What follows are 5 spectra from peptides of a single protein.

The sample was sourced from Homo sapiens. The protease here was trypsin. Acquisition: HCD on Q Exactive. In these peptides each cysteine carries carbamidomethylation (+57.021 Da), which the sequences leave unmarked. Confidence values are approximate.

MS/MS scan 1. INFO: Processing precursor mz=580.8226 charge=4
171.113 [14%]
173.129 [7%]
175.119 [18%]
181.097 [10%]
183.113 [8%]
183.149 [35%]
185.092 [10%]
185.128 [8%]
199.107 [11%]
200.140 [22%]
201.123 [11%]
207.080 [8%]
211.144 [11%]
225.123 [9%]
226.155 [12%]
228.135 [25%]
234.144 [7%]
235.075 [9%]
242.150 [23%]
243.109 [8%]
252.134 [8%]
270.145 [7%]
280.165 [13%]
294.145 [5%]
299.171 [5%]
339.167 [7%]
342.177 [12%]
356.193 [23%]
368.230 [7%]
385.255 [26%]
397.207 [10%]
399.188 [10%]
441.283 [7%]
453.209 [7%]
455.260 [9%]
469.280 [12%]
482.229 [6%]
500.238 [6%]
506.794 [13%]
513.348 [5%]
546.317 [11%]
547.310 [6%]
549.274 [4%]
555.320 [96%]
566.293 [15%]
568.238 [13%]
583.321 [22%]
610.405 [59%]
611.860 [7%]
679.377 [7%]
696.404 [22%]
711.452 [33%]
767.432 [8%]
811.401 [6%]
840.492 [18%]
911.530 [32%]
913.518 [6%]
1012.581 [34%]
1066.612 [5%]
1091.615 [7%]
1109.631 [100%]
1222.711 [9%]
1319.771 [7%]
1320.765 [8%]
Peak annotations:
m/z 175.119: y1 +R
m/z 385.255: y3 +PL
m/z 513.348: y4 +K
m/z 610.405: y5 +P
m/z 711.452: y6 +T
m/z 840.492: y7 +E
m/z 911.530: y8 +A
m/z 1012.581: y9 +T
m/z 506.794: y9++
m/z 1109.631: y10 +P
m/z 555.320: y10++
m/z 1222.711: y11 +L
m/z 611.860: y11++
m/z 1319.771: y12 +P
m/z 242.150: b2 +LQ
m/z 356.193: b3 +N
m/z 469.280: b4 +I
m/z 583.321: b5 +N
m/z 696.404: b6 +L
m/z 368.230: y3-NH3
m/z 1091.615: y10-H2O
m/z 546.317: y10-H2O++
m/z 225.123: b2-NH3
m/z 339.167: b3-NH3
m/z 566.293: b5-NH3
m/z 679.377: b6-NH3
m/z 441.283: a4
m/z 171.113: internal-PT-CO
m/z 181.097: internal-PT-H2O
m/z 183.149: internal-PL-CO
m/z 185.092: internal-SP
m/z 185.128: internal-LA
m/z 199.107: internal-PT
m/z 200.140: internal-NI-CO
m/z 207.080: internal-M[Oxidation]S-CO
m/z 211.144: internal-PL
m/z 226.155: internal-PK
m/z 228.135: internal-NI
m/z 235.075: internal-M[Oxidation]S
m/z 243.109: internal-QN
m/z 252.134: internal-PTA-H2O
m/z 270.145: internal-PTA
m/z 299.171: internal-NLA
m/z 342.177: internal-NIN
m/z 399.188: internal-PTAE
m/z 455.260: internal-NINL
m/z 500.238: internal-PTAET
m/z 1320.765: y12 M+1
Putative peptide: LQNINLAM[Oxidation]SPLPTAETPKPLR
Estimated confidence: 99%

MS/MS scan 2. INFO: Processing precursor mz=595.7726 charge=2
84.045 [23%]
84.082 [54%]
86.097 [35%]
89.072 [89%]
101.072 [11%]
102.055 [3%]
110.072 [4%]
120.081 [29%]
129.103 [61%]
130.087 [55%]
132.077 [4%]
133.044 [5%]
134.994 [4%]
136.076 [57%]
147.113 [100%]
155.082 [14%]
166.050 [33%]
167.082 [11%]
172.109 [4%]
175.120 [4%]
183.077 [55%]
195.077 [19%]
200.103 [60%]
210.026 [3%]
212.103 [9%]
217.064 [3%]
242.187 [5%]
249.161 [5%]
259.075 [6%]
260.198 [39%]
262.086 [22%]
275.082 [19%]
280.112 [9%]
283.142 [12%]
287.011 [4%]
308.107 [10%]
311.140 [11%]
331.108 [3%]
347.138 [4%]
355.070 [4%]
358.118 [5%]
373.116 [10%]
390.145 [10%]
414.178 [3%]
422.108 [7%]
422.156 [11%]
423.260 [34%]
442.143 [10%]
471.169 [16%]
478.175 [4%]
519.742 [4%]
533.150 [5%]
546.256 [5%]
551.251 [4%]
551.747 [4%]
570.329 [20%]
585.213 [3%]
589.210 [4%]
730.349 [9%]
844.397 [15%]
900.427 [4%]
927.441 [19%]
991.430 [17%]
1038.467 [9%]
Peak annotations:
m/z 147.113: y1 +K
m/z 260.198: y2 +L
m/z 423.260: y3 +Y
m/z 570.329: y4 +F
m/z 844.397: y6 +NC
m/z 991.430: y7 +M[Oxidation]
m/z 200.103: b2 +AQ
m/z 347.138: b3 +M[Oxidation]
m/z 129.103: y1-H2O
m/z 130.087: y1-NH3
m/z 242.187: y2-H2O
m/z 927.441: y7-CH4SO
m/z 183.077: b2-NH3
m/z 283.142: b3-CH4SO
m/z 172.109: a2
m/z 262.086: internal-M[Oxidation]N
m/z 275.082: internal-NC
m/z 280.112: internal-CF-CO
m/z 308.107: internal-CF
m/z 311.140: internal-FY
m/z 390.145: internal-QM[Oxidation]N
m/z 471.169: internal-CFY
m/z 585.213: internal-NCFY
m/z 84.045: immonium Q-NH3
m/z 84.082: immonium K-NH3
m/z 86.097: immonium L/I
m/z 101.072: immonium Q
m/z 120.081: immonium F
m/z 133.044: immonium C(cam)
m/z 136.076: immonium Y
Putative peptide: AQM[Oxidation]NCFYLK
Estimated confidence: 99%

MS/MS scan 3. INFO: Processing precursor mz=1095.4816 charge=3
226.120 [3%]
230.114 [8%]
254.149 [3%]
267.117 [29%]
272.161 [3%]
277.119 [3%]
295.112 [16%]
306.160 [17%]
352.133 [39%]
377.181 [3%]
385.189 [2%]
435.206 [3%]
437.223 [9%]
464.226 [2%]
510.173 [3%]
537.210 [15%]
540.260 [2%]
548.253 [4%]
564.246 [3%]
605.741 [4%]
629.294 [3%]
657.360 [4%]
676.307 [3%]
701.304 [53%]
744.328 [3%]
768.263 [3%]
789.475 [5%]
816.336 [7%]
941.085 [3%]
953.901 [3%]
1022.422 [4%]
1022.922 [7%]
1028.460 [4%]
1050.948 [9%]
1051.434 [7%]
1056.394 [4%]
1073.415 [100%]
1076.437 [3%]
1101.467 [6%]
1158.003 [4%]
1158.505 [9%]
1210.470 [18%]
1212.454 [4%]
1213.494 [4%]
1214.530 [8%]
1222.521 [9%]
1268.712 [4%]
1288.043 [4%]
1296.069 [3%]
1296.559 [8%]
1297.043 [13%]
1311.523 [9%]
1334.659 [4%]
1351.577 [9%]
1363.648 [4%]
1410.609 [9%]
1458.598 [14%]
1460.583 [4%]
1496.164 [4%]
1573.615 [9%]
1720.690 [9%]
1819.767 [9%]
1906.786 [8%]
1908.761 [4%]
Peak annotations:
m/z 306.160: y2 +MR
m/z 435.206: y3 +E
m/z 564.246: y4 +E
m/z 701.304: y5 +H
m/z 816.336: y6 +D
m/z 1073.415: y8 +PC
m/z 537.210: y8++
m/z 1210.470: y9 +H
m/z 605.741: y9++
m/z 1311.523: y10 +T
m/z 1458.598: y11 +F
m/z 1573.615: y12 +D
m/z 1720.690: y13 +F
m/z 1819.767: y14 +V
m/z 1906.786: y15 +S
m/z 953.901: y15++
m/z 1022.422: y16++ +H
m/z 1050.948: y17++ +G
m/z 1101.467: y18++ +T
m/z 1158.003: y19++ +L
m/z 1222.521: y20++ +E
m/z 1296.069: y21++ +F
m/z 1410.609: y23++ +TQ
m/z 295.112: b2 +YM
m/z 352.133: b3 +G
m/z 1056.394: y8-NH3
m/z 1351.577: y22-NH3++
m/z 548.253: b5-H2O
m/z 676.307: b6-H2O
m/z 267.117: a2
m/z 230.114: internal-TQ
m/z 254.149: internal-GLT-H2O
m/z 272.161: internal-GLT
m/z 277.119: internal-FE
m/z 377.181: internal-TQF
m/z 510.173: internal-HPCD
m/z 768.263: internal-PCDHEE
m/z 1022.922: y16++ M+1
m/z 1158.505: y19++ M+1
Putative peptide: YMGLTQFELTGHSVFDFTHPCDHEEMR
Estimated confidence: 99%

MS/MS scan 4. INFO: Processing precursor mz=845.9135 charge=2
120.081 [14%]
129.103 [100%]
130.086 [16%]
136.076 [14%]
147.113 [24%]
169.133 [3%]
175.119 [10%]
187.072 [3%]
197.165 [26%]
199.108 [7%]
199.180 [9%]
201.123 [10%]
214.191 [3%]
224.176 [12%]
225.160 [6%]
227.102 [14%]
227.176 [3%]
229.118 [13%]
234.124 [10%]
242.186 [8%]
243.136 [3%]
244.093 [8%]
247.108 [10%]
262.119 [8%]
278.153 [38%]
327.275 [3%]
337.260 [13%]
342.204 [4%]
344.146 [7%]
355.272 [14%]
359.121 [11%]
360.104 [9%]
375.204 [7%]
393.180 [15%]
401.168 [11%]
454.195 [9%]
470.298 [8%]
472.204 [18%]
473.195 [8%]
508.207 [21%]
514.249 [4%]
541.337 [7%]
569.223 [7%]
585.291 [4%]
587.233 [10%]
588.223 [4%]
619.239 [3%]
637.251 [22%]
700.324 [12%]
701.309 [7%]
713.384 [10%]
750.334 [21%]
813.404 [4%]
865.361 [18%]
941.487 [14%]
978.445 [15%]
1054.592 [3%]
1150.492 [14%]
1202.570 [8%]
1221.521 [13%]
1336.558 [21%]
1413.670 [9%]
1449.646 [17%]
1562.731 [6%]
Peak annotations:
m/z 147.113: y1 +K
m/z 278.153: y2 +M
m/z 393.180: y3 +D
m/z 508.207: y4 +D
m/z 637.251: y5 +E
m/z 750.334: y6 +I
m/z 865.361: y7 +D
m/z 978.445: y8 +L
m/z 1150.492: y10 +GD
m/z 1221.521: y11 +A
m/z 1336.558: y12 +D
m/z 1449.646: y13 +L
m/z 1562.731: y14 +L
m/z 242.186: b2 +KL
m/z 355.272: b3 +L
m/z 470.298: b4 +D
m/z 541.337: b5 +A
m/z 713.384: b7 +GD
m/z 941.487: b9 +LD
m/z 1413.670: b13
m/z 129.103: y1-H2O
m/z 130.086: y1-NH3
m/z 619.239: y5-H2O
m/z 224.176: b2-H2O
m/z 225.160: b2-NH3
m/z 337.260: b3-H2O
m/z 214.191: a2
m/z 327.275: a3
m/z 187.072: internal-DA
m/z 199.180: internal-LL-CO
m/z 201.123: internal-LD-CO
m/z 227.176: internal-LL
m/z 229.118: internal-LD
m/z 243.136: internal-IE
m/z 244.093: internal-DAG
m/z 342.204: internal-LLD
m/z 344.146: internal-DLD
m/z 359.121: internal-DAGD
m/z 360.104: internal-EDD
m/z 401.168: internal-GDLD
Putative peptide: KLLDAGDLDIEDDMK
Estimated confidence: 99%

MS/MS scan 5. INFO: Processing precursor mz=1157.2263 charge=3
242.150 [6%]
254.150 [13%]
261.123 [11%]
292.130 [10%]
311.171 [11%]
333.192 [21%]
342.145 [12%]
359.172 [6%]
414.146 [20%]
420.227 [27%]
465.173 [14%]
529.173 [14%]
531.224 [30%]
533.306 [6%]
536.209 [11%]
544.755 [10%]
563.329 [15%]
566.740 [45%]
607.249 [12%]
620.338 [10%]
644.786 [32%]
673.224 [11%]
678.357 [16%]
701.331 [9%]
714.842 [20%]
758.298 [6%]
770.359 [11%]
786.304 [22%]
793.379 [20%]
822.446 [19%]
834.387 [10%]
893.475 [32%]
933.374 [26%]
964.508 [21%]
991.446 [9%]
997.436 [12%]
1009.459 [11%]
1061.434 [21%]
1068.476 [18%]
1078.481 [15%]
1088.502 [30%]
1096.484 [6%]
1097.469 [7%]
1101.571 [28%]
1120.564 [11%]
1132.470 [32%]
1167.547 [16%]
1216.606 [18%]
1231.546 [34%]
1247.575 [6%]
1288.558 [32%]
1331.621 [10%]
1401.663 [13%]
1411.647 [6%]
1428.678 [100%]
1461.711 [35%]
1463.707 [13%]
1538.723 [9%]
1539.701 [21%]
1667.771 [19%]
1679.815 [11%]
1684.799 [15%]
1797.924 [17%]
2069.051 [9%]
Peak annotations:
m/z 333.192: y2 +WK
m/z 420.227: y3 +S
m/z 533.306: y4 +L
m/z 620.338: y5 +S
m/z 822.446: y7 +TT
m/z 893.475: y8 +A
m/z 964.508: y9 +A
m/z 1101.571: y10 +H
m/z 1216.606: y11 +D
m/z 1331.621: y12 +D
m/z 1428.678: y13 +P
m/z 714.842: y13++
m/z 1684.799: y15 +QQ
m/z 2069.051: y19
m/z 414.146: b3 +M[Oxidation]EH
m/z 529.173: b4 +D
m/z 673.224: b6 +GS
m/z 786.304: b7 +L
m/z 933.374: b8 +F
m/z 1061.434: b9 +Q
m/z 531.224: b9++
m/z 1132.470: b10 +A
m/z 566.740: b10++
m/z 1231.546: b11 +V
m/z 1288.558: b12 +G
m/z 644.786: b12++
m/z 1401.663: b13 +I
m/z 701.331: b13++
m/z 1411.647: y13-NH3
m/z 1538.723: y14-H2O
m/z 1539.701: y14-NH3
m/z 770.359: y14-NH3++
m/z 1667.771: y15-NH3
m/z 834.387: y15-NH3++
m/z 465.173: b4-CH4SO
m/z 997.436: b9-CH4SO
m/z 1068.476: b10-CH4SO
m/z 1167.547: b11-CH4SO
m/z 242.150: internal-LQ
m/z 536.209: internal-PDDHA
m/z 607.249: internal-PDDHAA
Putative peptide: M[Oxidation]EHDGSLFQAVGIGTLLQQPDDHAATTSLSWK
Estimated confidence: 99%

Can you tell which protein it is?
Hypoxia-inducible factor 1-alpha (HIF1A, Q16665).

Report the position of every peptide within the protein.
KLLDAGDLDIEDDMK (71-85), AQMNCFYLK (86-94), YMGLTQFELTGHSVFDFTHPCDHEEMR (119-145), LQNINLAMSPLPTAETPKPLR (443-463), MEHDGSLFQAVGIGTLLQQPDDHAATTSLSWK (722-753).

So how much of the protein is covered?
Of the 826 residues in the protein, the peptides cover 104, or 13%.